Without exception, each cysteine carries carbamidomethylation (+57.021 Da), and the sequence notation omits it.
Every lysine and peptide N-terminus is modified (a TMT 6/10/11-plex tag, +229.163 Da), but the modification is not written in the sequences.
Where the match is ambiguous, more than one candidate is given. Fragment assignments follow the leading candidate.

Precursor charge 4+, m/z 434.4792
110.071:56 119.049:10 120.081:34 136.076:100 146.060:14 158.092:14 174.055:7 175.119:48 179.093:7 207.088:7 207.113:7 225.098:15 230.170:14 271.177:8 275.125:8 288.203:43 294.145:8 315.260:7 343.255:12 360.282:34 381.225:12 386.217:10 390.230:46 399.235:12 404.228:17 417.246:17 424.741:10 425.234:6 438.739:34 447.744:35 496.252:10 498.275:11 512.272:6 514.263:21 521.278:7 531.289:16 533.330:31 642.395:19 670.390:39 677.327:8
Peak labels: {"y1+": 175.119, "y2+": 288.203, "y3+": 417.246, "y4+": 531.289, "b1+": 343.255, "b2+": 533.330, "b3+": 670.390, "b4++": 404.228, "b5++": 447.744, "b6++": 521.278, "y1-NH3+": 158.092, "y2-NH3+": 271.177, "y3-H2O+": 399.235, "y4-NH3+": 514.263, "y5-NH3+": 677.327, "b5-H2O++": 438.739, "b6-H2O++": 512.272, "a1+": 315.260, "a3+": 642.395, "internal HS-H2O": 207.088, "internal HS": 225.098, "internal HH": 275.125, "immonium H": 110.071, "immonium F": 120.081, "immonium Y": 136.076, "whole tag": 230.170}
Call: IW(kyn)HHSFYNELR
Probability correct: 90%
Runners-up: none found
Bond coverage: 10 of 10
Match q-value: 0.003
Measured neutral mass: 1733.888 Da
Stretches of unproven order: none

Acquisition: The sample derives from Homo sapiens. Protease for the digest: trypsin. Instrument and fragmentation method: Q Exactive, HCD.